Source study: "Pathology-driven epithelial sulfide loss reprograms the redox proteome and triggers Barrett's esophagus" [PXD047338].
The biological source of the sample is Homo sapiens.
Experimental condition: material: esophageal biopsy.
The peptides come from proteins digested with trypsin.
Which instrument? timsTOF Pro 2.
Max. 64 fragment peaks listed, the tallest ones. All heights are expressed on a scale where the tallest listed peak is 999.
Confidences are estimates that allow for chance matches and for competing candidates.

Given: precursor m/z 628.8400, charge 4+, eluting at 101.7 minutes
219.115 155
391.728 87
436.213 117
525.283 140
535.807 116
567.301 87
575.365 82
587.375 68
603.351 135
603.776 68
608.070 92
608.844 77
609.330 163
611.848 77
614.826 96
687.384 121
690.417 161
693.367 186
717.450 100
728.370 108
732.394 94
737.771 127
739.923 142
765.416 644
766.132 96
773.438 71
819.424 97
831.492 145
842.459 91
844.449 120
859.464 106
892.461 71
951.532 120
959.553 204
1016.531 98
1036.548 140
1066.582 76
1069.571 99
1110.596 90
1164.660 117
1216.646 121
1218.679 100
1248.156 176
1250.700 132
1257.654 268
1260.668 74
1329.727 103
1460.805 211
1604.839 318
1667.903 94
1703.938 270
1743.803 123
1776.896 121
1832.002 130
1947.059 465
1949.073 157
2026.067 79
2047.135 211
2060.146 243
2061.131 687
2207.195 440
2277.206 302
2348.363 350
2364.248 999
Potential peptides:
#1 FASFIDKVQFLEQQNKVLETK | almost certain
PTMs: none | Formula: C116H182N28O34 | Theoretical neutral mass: 2511.3373 Da | Explained intensity: 35% | Backbone bonds with an ion: 13 of 20 | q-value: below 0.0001 | Source protein: Keratin, type II cytoskeletal 4 (KRT4, P19013) | Protein's organism: Homo sapiens
Fragment matches: {"219.115": "b2", "687.384": "y17+++", "717.450": "y6", "765.416": "y19+++", "831.492": "y7", "959.553": "y8", "1036.548": "b9", "1216.646": "y10", "1329.727": "y11", "1604.839": "y13", "1703.938": "y14", "1832.002": "y15", "1947.059": "y16", "2060.146": "y17", "2207.195": "y18", "2277.206": "y19-NH3"}